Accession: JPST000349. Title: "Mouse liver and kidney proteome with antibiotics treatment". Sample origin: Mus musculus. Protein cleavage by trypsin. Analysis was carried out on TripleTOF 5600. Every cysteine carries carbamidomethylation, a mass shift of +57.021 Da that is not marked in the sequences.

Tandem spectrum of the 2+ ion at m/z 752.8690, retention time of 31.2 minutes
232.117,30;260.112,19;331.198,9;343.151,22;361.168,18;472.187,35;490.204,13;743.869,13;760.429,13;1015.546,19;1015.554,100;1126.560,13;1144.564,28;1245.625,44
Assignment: TTGTERDGVAVGGER
Conf.: 0.90
Alternative assignments: nothing close
Modifications: none; Mass error: -2.9 ppm; Backbone bonds with an ion: 4 of 14; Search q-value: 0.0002; Source protein: XK-related protein 7 (Xkr7, Q5GH64); Protein positions: 479-493; Protein's organism: Mus musculus; Order not fixed by the main ion series: T1-G3, R6-G12, G13-R15
Ion assignments:
y10: 1015.546
y12: 1245.625
b4: 361.168
b12: 1144.564
b12-H2O: 1126.560
parent-H2O²⁺: 743.869